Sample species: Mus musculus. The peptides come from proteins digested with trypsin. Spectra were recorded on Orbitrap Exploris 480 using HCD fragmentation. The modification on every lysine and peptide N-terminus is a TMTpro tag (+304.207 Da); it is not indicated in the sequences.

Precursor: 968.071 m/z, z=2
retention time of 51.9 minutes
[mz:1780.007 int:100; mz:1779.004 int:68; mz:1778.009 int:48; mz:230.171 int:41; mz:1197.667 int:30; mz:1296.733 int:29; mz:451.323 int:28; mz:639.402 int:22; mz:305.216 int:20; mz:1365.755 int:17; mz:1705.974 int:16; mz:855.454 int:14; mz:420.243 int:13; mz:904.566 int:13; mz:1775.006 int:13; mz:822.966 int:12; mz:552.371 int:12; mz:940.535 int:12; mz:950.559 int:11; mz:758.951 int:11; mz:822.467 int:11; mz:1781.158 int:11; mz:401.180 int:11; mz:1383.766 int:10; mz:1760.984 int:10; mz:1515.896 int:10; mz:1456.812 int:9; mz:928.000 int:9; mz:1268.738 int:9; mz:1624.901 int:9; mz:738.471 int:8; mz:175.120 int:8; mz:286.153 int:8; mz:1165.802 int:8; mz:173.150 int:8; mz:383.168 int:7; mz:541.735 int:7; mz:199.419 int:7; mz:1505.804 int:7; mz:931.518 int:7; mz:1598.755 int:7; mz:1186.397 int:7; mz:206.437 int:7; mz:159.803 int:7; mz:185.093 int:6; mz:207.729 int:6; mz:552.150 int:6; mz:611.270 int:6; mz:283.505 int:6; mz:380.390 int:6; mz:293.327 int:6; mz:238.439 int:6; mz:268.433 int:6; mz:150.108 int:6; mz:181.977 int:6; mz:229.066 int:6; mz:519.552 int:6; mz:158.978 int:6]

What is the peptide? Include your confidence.
1. DKDTEVSTK (0.98)

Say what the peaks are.
451.32 is y1; 552.37 is y2; 639.40 is y3; 738.47 is y4; 1515.90 is y8; 420.24 is b1; 1197.67 is b5; 1296.73 is b6; 1383.77 is b7; 1365.76 is b7-H2O; 1268.74 is a6; 305.22 is whole tag

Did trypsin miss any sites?
Cleavage did not occur after K2; the total is 1.